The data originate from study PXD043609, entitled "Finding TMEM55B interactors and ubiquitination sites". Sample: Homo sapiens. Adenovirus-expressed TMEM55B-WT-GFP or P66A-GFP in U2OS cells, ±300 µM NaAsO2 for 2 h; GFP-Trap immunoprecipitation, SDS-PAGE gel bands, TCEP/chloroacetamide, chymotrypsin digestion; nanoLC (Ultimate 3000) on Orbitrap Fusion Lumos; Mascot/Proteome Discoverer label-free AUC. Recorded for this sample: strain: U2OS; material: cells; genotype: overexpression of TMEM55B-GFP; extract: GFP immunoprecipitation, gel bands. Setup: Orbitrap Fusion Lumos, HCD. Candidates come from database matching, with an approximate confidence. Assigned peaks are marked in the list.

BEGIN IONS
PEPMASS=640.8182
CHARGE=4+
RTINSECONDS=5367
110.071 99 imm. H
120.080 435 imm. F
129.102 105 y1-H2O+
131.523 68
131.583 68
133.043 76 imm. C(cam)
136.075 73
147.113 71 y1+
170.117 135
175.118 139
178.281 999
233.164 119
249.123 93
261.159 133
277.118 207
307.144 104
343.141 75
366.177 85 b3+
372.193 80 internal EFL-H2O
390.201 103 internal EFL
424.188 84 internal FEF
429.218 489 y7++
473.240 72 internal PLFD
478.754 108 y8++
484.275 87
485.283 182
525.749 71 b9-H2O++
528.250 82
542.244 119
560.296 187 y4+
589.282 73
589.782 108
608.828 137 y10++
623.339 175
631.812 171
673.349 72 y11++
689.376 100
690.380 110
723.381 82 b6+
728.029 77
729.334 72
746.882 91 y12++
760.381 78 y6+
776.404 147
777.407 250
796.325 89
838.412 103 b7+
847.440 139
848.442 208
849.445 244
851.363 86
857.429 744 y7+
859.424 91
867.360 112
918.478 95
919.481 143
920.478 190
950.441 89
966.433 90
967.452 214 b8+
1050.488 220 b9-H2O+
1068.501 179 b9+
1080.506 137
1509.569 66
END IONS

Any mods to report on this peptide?
Yes. Reportable: carbamidomethylation on C19.

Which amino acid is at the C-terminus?
That is lysine (K).

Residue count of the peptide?
Its length is 21 residues.

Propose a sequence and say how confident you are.
DLHPLFDETFEFLVPAEPC(+57.02)RK
Conf.: 0.99

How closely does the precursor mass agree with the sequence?
The m/z should be 640.8190 in theory, so the error is -1.2 ppm.

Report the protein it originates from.
Protein unc-13 homolog D (UNC13D, Q70J99), residues 974 to 994.

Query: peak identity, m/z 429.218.
The peak at m/z 429.218 is assigned to y7++, which represents the last 7 residues (PAEPCRK), charge 2+.